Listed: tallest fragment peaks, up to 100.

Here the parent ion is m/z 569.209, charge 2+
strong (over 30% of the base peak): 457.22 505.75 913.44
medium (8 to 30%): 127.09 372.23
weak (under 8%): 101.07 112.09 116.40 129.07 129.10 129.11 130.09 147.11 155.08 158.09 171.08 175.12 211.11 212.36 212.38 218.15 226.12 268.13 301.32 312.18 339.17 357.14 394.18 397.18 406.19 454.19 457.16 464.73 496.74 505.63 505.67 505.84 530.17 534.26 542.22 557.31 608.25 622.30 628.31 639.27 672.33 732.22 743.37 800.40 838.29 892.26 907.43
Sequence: C[Pyro-carbamidomethyl]RDDSDC[Carbamidomethyl]AR
Match confidence: low, 40%
Alternatives: another sequence or form - low, 60%
Neutral mass: 1136.403 Da
Marked peaks:
112.09	R-NH3 immonium
129.11	R immonium
158.09	y1-NH3
175.12	y1
406.19	y3
530.17	b4
608.25	y5
732.22	b6
838.29	y7
892.26	b7

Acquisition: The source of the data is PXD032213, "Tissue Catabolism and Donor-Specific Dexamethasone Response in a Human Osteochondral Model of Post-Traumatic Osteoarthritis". The sample analysed here came from Homo sapiens. The sample: material: explant culture medium; clinical group: normal (Collins grade 0-1); treatment: no treatment; time: pooled medium days 3-21; medium: low-glucose phenol red-free DMEM. Proteolysis was carried out with trypsin. The mass spectrometer used was Q Exactive HF-X, with HCD as the fragmentation method.